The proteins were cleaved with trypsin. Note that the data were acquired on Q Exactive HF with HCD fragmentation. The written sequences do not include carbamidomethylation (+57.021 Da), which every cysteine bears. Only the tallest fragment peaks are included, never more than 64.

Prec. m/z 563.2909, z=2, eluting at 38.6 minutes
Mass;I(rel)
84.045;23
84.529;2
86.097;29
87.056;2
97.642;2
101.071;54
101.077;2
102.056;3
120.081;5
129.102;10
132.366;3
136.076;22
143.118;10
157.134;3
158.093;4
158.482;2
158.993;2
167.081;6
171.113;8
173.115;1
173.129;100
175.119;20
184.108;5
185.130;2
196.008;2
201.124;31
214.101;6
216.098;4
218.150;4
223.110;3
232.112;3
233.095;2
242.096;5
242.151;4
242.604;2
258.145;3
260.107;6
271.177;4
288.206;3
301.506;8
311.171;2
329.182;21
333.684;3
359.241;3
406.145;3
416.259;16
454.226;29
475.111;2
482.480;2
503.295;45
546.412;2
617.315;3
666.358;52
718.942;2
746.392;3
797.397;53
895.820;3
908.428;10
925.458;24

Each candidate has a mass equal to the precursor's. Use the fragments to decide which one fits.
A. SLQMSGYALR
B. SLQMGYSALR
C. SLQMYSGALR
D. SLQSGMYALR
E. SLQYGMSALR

Answer: C
b and y ions with a match: 9 for A, 9 for B, 11 for C, 7 for D and 7 for E.

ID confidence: 99%
Annotation:
a2: 173.129
imm Q: 101.071
y7: 797.397
y6: 666.358
y5: 503.295
b2: 201.124
imm L/I: 86.097
y8-18^2: 454.226
y8: 925.458
imm Q-17: 84.045
imm Y: 136.076
b3: 329.182
y1: 175.119
y4: 416.259
y8-17: 908.428
QM internal: 260.107
y2-17: 271.177
y1-17: 158.093
LQ internal: 242.151
SGA internal: 216.098
QM-28 internal: 232.112
AL-28 internal: 157.134
y2: 288.206
y3: 359.241
y6^2: 333.684
b3-18: 311.171
AL internal: 185.130